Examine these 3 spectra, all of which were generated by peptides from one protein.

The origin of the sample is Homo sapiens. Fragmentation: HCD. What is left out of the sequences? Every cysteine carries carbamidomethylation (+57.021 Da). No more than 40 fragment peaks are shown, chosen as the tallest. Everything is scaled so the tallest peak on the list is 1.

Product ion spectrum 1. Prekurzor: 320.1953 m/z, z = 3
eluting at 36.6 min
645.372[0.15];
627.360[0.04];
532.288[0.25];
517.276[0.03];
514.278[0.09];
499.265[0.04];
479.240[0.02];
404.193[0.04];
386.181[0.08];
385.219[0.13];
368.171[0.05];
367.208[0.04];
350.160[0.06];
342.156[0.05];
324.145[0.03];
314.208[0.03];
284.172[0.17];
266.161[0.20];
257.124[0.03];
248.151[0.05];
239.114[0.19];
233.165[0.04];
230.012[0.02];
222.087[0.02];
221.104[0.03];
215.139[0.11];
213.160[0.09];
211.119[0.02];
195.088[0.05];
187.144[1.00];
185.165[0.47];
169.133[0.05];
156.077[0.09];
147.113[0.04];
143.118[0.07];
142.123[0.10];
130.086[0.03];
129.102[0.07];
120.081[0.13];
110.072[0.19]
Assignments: y1 at 147.113, y2 at 284.172, y3 at 385.219, y4 at 532.288, y5 at 645.372, b2 at 215.139, b3 at 314.208, y1-H2O at 129.102, y1-NH3 at 130.086, y2-H2O at 266.161, y3-H2O at 367.208, y4-H2O at 514.278, y5-H2O at 627.360, a2 at 187.144, internal-IV-CO at 185.165, internal-TH-CO at 211.119, internal-IV at 213.160, internal-TH-H2O at 221.104, internal-TH at 239.114, internal-FTH-H2O at 368.171, internal-FTH at 386.181, internal-LFTH at 499.265, immonium H at 110.072, immonium F at 120.081
Matches:
1. TIVLFTHK	99%

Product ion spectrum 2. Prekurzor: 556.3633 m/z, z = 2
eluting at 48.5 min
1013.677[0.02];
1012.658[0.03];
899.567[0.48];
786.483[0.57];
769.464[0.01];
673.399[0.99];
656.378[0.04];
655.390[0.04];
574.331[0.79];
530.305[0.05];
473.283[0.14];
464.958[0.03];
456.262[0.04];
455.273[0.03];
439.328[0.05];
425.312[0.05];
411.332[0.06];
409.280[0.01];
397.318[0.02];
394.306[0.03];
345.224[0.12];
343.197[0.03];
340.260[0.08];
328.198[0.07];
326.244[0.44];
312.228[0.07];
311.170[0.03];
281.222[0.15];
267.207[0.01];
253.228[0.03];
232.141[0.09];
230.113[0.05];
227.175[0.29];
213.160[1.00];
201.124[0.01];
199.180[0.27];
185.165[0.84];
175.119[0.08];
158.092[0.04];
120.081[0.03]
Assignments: y1 at 175.119, y2 at 232.141, y3 at 345.224, y4 at 473.283, y5 at 574.331, y6 at 673.399, y7 at 786.483, y8 at 899.567, y9 at 1012.658, b2 at 213.160, b3 at 326.244, b4 at 439.328, y1-NH3 at 158.092, y3-NH3 at 328.198, y4-H2O at 455.273, y6-H2O at 655.390, y6-NH3 at 656.378, y7-NH3 at 769.464, a2 at 185.165, a4 at 411.332, internal-LL-CO at 199.180, internal-VT at 201.124, internal-LL at 227.175, internal-TQ at 230.113, internal-LLL at 340.260, internal-TQL at 343.197
Matches:
1. VLLLVTQLGR	99%

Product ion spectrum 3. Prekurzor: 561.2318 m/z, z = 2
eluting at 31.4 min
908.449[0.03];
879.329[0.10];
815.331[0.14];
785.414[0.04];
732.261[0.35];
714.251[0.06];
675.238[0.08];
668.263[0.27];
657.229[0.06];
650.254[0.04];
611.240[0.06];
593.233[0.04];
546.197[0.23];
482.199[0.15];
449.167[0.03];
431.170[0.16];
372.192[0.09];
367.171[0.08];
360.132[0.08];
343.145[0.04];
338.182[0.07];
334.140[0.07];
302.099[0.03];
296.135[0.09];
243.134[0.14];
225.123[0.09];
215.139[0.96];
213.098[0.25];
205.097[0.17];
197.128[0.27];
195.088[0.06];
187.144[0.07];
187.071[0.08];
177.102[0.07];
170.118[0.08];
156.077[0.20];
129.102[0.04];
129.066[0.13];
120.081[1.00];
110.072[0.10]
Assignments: y1 at 156.077, y2 at 213.098, y3 at 360.132, y4 at 431.170, y5 at 546.197, y6 at 675.238, y7 at 732.261, y8 at 879.329, b2 at 243.134, y2-H2O at 195.088, y3-CH4SO at 296.135, y4-CH4SO at 367.171, y5-CH4SO at 482.199, y6-CH4SO at 611.240, y6-H2O at 657.229, y7-CH4SO at 668.263, y7-H2O at 714.251, y8-CH4SO at 815.331, b2-H2O at 225.123, b3-H2O at 372.192, a2 at 215.139, internal-FG-CO at 177.102, internal-GE at 187.071, internal-FG at 205.097, internal-GED at 302.099, internal-FGE at 334.140, internal-FGED at 449.167, immonium H at 110.072, immonium F at 120.081
Matches:
1. EIFGEDAM[+15.9949]GH	99%

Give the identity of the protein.
GTPase IMAP family member 2 (GIMAP2, Q9UG22).

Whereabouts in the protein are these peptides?
VLLLVTQLGR (108-117), EIFGEDAMGH (131-140), TIVLFTHK (141-148).

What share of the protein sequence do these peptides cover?
Covered: 28 of 337 residues = 8%.